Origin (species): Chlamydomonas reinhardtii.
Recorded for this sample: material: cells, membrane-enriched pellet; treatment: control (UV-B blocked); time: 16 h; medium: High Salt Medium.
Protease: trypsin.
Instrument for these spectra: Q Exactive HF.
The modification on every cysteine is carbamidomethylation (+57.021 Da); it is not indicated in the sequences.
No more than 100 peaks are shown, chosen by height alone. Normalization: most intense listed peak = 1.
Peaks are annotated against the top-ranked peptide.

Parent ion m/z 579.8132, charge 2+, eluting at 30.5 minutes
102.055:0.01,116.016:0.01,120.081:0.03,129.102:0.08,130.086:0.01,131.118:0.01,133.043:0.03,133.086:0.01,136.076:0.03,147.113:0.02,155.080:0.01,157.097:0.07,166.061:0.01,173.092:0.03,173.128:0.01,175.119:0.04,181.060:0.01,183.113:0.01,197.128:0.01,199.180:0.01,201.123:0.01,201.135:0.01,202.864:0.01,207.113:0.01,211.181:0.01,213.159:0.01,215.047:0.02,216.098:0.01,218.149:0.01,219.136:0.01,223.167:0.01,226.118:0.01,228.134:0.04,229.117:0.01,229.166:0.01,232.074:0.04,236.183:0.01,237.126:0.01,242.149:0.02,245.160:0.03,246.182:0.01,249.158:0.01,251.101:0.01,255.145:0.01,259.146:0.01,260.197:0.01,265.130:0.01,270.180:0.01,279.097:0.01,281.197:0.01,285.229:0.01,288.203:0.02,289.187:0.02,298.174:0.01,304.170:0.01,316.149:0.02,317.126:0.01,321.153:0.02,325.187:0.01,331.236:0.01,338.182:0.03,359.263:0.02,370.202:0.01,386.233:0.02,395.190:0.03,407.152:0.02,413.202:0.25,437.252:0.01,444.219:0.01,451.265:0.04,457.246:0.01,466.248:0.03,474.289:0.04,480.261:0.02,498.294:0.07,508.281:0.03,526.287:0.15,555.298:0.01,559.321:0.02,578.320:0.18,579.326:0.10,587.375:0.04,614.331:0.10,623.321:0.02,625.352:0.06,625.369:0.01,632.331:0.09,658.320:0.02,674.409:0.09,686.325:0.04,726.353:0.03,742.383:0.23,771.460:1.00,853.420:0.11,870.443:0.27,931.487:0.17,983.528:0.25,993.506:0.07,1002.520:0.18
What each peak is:
147.113 → y1
246.182 → y2
359.263 → y3
474.289 → y4
587.375 → y5
674.409 → y6
771.460 → y7
386.233 → y7(2+)
931.487 → y8
466.248 → y8(2+)
1002.520 → y9
157.097 → b2
228.134 → b3
130.086 → y1-17
457.246 → y8-18(2+)
129.102 → a2
173.128 → internal SL-28
183.113 → internal SL-18
201.123 → internal SL
213.159 → internal IV
229.117 → internal LD
232.074 → internal AC
298.174 → internal PSL
316.149 → internal SLD
413.202 → internal PSLD
526.287 → internal PSLDI
625.352 → internal PSLDIV
133.043 → imm C(cam)
Best candidate: GVACPSLDIVK, almost certain, 99%
PTMs: only the fixed ones | Elemental formula: C50H87N13O16S | Calculated mass: 1157.6114 Da | Mass error: +0.3 ppm | Matched intensity: 51% | Bonds covered: 9 of 10 | Organism: Chlamydomonas reinhardtii | Neutral mass: 1157.612 Da | Stretches of unproven order: G1-V2
Probably co-isolated: TALQQYIYR (2+), giving b2 173.092, y1 175.119, y2 338.182, y3 451.265, y4 614.331, y5 742.383, y6 870.443, y7 983.528